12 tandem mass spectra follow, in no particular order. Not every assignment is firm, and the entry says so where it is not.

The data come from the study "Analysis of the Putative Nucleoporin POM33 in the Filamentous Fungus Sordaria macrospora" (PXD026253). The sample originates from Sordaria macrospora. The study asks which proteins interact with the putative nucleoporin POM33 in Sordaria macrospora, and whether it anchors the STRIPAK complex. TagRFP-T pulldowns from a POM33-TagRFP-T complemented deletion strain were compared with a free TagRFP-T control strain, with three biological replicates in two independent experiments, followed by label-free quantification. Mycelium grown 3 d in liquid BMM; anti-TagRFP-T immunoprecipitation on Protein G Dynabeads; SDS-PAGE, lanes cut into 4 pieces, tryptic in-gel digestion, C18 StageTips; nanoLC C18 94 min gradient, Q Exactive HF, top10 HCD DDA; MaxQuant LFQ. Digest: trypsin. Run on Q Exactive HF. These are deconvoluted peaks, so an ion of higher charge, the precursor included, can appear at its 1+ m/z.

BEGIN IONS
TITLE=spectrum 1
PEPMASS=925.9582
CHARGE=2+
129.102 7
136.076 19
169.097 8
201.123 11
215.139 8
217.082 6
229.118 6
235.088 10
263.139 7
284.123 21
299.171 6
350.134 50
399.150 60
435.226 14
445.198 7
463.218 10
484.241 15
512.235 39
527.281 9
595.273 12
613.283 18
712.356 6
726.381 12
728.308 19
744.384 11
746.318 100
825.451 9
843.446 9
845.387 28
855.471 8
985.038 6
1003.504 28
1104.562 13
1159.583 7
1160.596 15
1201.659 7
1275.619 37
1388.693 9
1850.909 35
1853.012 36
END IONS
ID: YADLIDGVNDTADN[Deamidated]LLK - 0.10; YADLIDGVN[Deamidated]DTADNLLK - 0.10
Localization is not certain.
Fragment ions for the leading candidate: 129.102 y1-18 | 136.076 Imm-Y | 350.134 b3 | 435.226 a4 | 463.218 b4 | 1160.596 y11 | 1275.619 y12 | 1388.693 y13 | 1850.909 parent

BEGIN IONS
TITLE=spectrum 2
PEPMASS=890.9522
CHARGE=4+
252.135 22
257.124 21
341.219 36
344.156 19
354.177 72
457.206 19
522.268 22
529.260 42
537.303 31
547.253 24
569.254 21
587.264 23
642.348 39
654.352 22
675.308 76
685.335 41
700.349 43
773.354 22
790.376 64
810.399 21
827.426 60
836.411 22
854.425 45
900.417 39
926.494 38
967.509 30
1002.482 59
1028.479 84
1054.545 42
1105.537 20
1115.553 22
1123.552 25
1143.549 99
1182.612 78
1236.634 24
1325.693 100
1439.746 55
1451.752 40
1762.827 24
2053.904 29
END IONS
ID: LSQAELGQVQQPTAPVAPATTSELPQQPAYSQQP - 0.90
Fragment ions: 257.124 QQ internal | 344.156 SQQ internal | 354.177 y3-18 | 522.268 PQQPA internal | 529.260 b5 | 537.303 PTAPVA internal | 547.253 PAYSQ internal | 587.264 PATTSE internal | 642.348 b6 | 675.308 y6-18 | 685.335 PQQPAY internal | 773.354 y7-17 | 790.376 y7 | 810.399 b8-17 | 827.426 b8 | 900.417 y8-18 | 926.494 b9 | 1028.479 y9-18 | 1054.545 b10 | 1143.549 y10 | 1182.612 b11 | 1451.752 b14

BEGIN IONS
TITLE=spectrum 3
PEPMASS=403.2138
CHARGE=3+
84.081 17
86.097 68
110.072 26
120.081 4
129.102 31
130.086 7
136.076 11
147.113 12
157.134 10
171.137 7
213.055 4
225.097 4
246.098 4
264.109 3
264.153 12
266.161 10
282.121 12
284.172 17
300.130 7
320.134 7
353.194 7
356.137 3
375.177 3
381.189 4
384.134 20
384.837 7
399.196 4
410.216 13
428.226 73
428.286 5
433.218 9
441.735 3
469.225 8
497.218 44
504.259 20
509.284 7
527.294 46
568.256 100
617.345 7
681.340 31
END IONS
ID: [Formyl]-M[Oxidation]AHLAIVGSHK - 0.85
Fragment ions: 84.081 Imm-K-17 | 86.097 Imm-L/I | 110.072 Imm-H | 129.102 y1-18 | 130.086 y1-17 | 147.113 y1 | 225.097 SH internal | 264.109 GSH-18 internal | 264.153 y5(2+) | 266.161 y2-18 | 282.121 GSH internal | 284.172 y2 | 320.134 b3-64 | 353.194 y3-18 | 356.137 a3 | 381.189 VGSH internal | 384.134 b3 | 410.216 y4-18 | 428.226 y4 | 433.218 b4-64 | 469.225 a4 | 497.218 b4 | 504.259 b5-64 | 509.284 y5-18 | 527.294 y5 | 568.256 b5 | 617.345 b6-64 | 681.340 b6

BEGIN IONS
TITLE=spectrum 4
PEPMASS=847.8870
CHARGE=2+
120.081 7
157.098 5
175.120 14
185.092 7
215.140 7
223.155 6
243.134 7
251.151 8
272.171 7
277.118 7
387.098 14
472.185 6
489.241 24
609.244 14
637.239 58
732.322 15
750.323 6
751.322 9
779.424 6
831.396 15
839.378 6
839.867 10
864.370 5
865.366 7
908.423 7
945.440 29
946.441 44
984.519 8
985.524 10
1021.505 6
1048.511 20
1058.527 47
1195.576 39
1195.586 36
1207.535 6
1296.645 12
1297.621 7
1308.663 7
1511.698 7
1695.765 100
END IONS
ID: C[Carbamidomethyl]Q[Ammonia-loss]DIHINVQDAAGDR - 0.75
Fragment ions: 175.120 y1 | 223.155 IH-28 internal | 251.151 IH internal | 387.098 b3 | 489.241 y5 | 609.244 a5 | 637.239 b5 | 732.322 y7 | 750.323 b6 | 831.396 y8 | 839.378 parent-17(2+) | 864.370 b7 | 945.440 y9 | 1058.527 y10 | 1195.586 y11 | 1308.663 y12

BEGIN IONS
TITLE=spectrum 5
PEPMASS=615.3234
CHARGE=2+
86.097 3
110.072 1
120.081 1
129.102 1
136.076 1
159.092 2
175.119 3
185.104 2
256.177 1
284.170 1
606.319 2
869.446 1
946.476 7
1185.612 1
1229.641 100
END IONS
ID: [Formyl]-RVPTVNSSWR - 0.40
Fragment ions: 159.092 Imm-W | 175.119 y1 | 185.104 b1 | 256.177 a2 | 284.170 b2 | 606.319 parent-18(2+) | 869.446 b8 | 946.476 y8 | 1229.641 parent

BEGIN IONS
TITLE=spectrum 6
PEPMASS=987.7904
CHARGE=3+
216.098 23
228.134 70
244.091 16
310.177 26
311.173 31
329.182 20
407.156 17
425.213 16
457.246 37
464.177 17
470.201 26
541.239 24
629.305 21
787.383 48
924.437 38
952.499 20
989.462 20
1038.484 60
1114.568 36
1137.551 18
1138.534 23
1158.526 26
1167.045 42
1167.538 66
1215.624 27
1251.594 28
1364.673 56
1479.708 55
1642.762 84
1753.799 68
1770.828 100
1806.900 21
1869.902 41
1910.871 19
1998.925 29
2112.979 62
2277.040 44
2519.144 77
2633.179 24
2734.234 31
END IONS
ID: NLTNWGYNEVQYDLNVNHGC[Propionamide]VFYK - 0.70
Fragment ions: 216.098 TN internal | 228.134 b2 | 244.091 NE internal | 310.177 y2 | 311.173 b3-18 | 329.182 b3 | 407.156 YNE internal | 425.213 b4-18 | 457.246 y3 | 464.177 GYNE internal | 629.305 b5 | 787.383 y6 | 924.437 y7 | 1038.484 y8 | 1137.551 y9 | 1138.534 y18(2+) | 1158.526 y19-17(2+) | 1167.045 y19(2+) | 1167.538 y19(2+) iso1 | 1251.594 y10 | 1364.673 y11 | 1479.708 y12 | 1642.762 y13 | 1753.799 y14-17 | 1770.828 y14 | 1869.902 y15 | 1998.925 y16 | 2112.979 y17 | 2519.144 y20 | 2633.179 y21 | 2734.234 y22

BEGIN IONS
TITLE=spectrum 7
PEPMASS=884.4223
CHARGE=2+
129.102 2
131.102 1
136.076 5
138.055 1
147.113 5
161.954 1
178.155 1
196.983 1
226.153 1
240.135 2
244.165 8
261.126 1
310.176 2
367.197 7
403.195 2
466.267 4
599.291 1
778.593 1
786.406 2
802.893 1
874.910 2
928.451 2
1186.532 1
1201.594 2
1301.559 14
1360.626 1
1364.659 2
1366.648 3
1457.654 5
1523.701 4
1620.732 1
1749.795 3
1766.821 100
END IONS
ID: RNAAGESLEEEDVGYK as its M+1 isotope - 0.90
Fragment ions: 129.102 y1-18 | 136.076 Imm-Y | 147.113 y1 | 310.176 y2 | 367.197 y3 | 466.267 y4 | 599.291 b6 | 874.910 parent-18(2+) | 928.451 b9 | 1186.532 b11 | 1301.559 b12 | 1457.654 b14 | 1766.821 parent

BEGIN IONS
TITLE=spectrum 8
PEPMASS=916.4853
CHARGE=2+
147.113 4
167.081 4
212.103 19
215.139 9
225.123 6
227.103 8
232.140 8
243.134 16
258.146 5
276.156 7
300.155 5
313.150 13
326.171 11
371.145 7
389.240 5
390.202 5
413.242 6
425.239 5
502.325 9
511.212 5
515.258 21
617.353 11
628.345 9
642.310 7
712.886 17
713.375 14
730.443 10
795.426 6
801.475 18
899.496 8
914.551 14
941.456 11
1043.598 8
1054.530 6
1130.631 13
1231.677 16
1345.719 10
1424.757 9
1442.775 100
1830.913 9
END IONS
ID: [Formyl]-TLFPNTSELALDLLEK - 0.75; T[Formyl]LFPNTSELALDLLEK - 0.10
Localization is not certain.
Fragment ions for the leading candidate: 147.113 y1 | 212.103 PN internal | 215.139 a2 | 225.123 b2-18 | 243.134 b2 | 258.146 y2-18 | 276.156 y2 | 300.155 ALD internal | 313.150 PNT internal | 389.240 y3 | 390.202 b3 | 413.242 LALD internal | 502.325 y4 | 617.353 y5 | 642.310 PNTSEL internal | 712.886 y13-18(2+) | 713.375 y13-17(2+) | 730.443 y6 | 795.426 y14(2+) | 801.475 y7 | 914.551 y8 | 1043.598 y9 | 1130.631 y10 | 1231.677 y11 | 1345.719 y12 | 1424.757 y13-18 | 1442.775 y13

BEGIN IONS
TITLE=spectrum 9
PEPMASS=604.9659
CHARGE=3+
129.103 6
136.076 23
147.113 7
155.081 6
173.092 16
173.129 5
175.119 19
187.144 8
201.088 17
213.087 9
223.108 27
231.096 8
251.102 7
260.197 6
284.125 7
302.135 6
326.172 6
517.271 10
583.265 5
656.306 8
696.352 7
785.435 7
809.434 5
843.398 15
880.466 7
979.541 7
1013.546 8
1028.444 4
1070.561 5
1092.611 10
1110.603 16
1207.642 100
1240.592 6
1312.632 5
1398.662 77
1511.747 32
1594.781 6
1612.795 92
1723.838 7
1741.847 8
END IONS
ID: AETISAVLYPNDNLDR with a sodium ion in place of a proton (+21.982 Da); the site is not settled - 0.90
Fragment ions: 136.076 Imm-Y | 173.092 a2 | 175.119 y1 | 201.088 b2 | 213.087 ET-18 internal | 231.096 ET internal | 284.125 b3-18 | 302.135 b3 | 517.271 y4 | 785.435 b8 | 1028.444 y8 | 1240.592 y10 | 1398.662 y12 | 1511.747 y13 | 1594.781 y14-18 | 1612.795 y14 | 1723.838 y15-18 | 1741.847 y15

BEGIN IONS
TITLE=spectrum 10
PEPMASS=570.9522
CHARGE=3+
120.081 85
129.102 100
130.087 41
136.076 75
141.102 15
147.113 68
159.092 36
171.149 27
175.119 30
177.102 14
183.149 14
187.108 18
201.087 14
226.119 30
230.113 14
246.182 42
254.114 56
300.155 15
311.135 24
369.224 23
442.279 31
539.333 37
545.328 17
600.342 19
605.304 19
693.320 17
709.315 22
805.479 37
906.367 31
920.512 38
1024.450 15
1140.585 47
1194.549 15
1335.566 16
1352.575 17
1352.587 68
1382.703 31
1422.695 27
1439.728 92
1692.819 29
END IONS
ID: [Formyl]-DKGPNNHDFLEGIVK - 0.90
Fragment ions: 120.081 Imm-F | 129.102 y1-18 | 130.087 y1-17 | 147.113 y1 | 246.182 y2 | 254.114 b2-18 | 300.155 LEG internal | 311.135 b3-18 | 545.328 y5 | 805.479 y7 | 906.367 b8 | 920.512 y8 | 1335.566 b12-17 | 1352.587 b12 | 1382.703 y12 | 1422.695 y13-17 | 1439.728 y13

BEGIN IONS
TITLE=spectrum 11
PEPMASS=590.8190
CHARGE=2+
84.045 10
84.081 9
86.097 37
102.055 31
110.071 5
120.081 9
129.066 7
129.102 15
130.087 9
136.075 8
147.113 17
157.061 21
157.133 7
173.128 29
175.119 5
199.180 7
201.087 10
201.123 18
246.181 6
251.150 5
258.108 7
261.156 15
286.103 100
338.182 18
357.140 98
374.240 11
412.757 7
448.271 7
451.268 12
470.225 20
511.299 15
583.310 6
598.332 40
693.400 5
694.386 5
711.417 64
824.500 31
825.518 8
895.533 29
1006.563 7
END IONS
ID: [Formyl]-GAEAILSHLNK - 0.90
Fragment ions: 84.045 Imm-E-18 | 84.081 Imm-K-17 | 86.097 Imm-L/I | 102.055 Imm-E | 110.071 Imm-H | 129.066 a2 | 129.102 y1-18 | 130.087 y1-17 | 147.113 y1 | 157.061 b2 | 173.128 LS-28 internal | 201.087 AE internal | 201.123 LS internal | 251.150 HL internal | 258.108 a3 | 261.156 y2 | 286.103 b3 | 338.182 LSH internal | 357.140 b4 | 374.240 y3 | 412.757 y7(2+) | 448.271 y8(2+) | 451.268 ILSH internal | 470.225 b5 | 511.299 y4 | 583.310 b6 | 598.332 y5 | 693.400 y6-18 | 694.386 y6-17 | 711.417 y6 | 824.500 y7 | 895.533 y8 | 1006.563 y9-18

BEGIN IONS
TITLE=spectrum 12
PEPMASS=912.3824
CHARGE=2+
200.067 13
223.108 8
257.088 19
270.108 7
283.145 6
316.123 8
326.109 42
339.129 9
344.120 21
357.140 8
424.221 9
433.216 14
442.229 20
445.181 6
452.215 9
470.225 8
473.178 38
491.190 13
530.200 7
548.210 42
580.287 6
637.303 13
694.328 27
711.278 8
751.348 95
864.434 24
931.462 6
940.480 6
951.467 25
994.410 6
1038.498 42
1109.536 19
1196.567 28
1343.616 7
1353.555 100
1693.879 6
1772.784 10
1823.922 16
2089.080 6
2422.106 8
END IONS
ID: GPDSIPFDWDC[Carbamidomethyl]EWAK as its M+1 isotope - 0.75
Fragment ions: 270.108 b3 | 339.129 b4-18 | 357.140 b4 | 442.229 a5 | 452.215 b5-18 | 470.225 b5 | 994.410 y7 | 1353.555 y10